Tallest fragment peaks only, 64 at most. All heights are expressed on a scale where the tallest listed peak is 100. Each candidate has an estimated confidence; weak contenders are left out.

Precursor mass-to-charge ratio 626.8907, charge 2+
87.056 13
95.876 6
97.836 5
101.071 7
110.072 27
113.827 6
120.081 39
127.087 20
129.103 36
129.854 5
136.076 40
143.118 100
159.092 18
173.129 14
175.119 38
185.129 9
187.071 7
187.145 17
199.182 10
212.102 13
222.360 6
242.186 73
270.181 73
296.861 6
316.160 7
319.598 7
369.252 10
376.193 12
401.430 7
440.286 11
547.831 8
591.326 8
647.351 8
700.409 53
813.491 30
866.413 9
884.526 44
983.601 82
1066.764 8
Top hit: (+57.02)-IVVALGGNALLR
Posterior probability: 0.30
Other candidates: something else, probability 0.70
Precursor neutral mass: 1251.767 Da
Peak assignments:
87.056 13 Imm-N
95.876 6 ?
97.836 5 ?
101.071 7 ?
110.072 27 ?
113.827 6 ?
120.081 39 ?
127.087 20 ?
129.103 36 ?
129.854 5 ?
136.076 40 ?
143.118 100 a1
159.092 18 ?
173.129 14 ?
175.119 38 y1
185.129 9 internal-AL
187.071 7 ?
187.145 17 ?
199.182 10 ?
212.102 13 ?
222.360 6 ?
242.186 73 a2
270.181 73 b2
296.861 6 ?
316.160 7 ?
319.598 7 ?
369.252 10 b3
376.193 12 ?
401.430 7 ?
440.286 11 b4
547.831 8 ?
591.326 8 ?
647.351 8 ?
700.409 53 y7
813.491 30 y8
866.413 9 ?
884.526 44 y9
983.601 82 y10
1066.764 8 ?

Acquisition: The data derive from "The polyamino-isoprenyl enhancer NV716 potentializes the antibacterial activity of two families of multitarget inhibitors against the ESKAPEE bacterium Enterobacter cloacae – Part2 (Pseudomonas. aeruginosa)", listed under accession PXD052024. The sample was prepared from Pseudomonas aeruginosa BWHPSA046. Lysate (1 mg/mL) incubated with CyC32yne 200 µM or DMSO overnight; click reaction with desthiobiotin-PEG3-azide; acetone precipitation; streptavidin enrichment; in-gel trypsin digestion; nanoLC-MS/MS on Q Exactive Plus (HCD). Conditions of this sample: strain: PAO1; material: total cell lysate; extract: streptavidin enrichment of desthiobiotin-clicked proteins. Enzyme used for proteolysis: trypsin. What were the spectra measured on? Q Exactive Plus. Note that fragments of known charge are reported as if singly charged.